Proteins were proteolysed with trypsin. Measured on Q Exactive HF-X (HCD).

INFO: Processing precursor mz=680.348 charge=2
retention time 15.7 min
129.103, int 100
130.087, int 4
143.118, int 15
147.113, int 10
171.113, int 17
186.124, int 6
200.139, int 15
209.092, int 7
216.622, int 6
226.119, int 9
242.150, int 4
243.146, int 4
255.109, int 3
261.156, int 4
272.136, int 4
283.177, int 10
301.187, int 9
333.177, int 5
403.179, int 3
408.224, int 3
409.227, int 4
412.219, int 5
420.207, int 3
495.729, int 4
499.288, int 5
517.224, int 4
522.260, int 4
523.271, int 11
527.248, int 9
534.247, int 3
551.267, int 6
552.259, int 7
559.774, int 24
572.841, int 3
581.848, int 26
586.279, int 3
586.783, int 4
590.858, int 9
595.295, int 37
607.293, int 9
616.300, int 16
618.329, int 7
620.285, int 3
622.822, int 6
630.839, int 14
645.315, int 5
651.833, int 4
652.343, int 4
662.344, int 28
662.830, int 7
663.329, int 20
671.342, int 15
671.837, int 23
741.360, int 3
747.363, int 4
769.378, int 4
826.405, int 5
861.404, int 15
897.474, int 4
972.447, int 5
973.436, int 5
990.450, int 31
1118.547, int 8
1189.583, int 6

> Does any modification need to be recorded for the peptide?
No, there is none to report.

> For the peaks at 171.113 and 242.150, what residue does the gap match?
Gap: 71.037 | Match: alanine (A) | Residue mass: 71.037

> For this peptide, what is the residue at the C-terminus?
K = lysine.

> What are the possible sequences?
GLAKENEREGEK
Confidence: 0.99
Runners-up: -

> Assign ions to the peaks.
- 129.103: y1-H2O
- 130.087: y1-NH3
- 143.118: a2
- 147.113: y1
- 171.113: b2
- 200.139: internal AK
- 242.150: b3
- 333.177: y3
- 495.729: y8++
- 499.288: b5
- 551.267: y9-NH3++
- 559.774: y9++
- 586.783: y10-NH3++
- 595.295: y10++
- 607.293: b11++
- 651.833: y11++
- 671.342: parent-H2O++
- 671.837: parent-NH3++
- 747.363: y6
- 861.404: y7
- 972.447: y8-H2O
- 990.450: y8
- 1118.547: y9
- 1189.583: y10

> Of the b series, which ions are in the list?
b2, b3, b5 and b11.

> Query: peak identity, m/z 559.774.
The signal at m/z 559.774 corresponds to y9++, namely the last 9 residues (KENEREGEK), charge 2+.

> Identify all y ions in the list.
y1, y3, y6, y7, y8, y9, y10 and y11.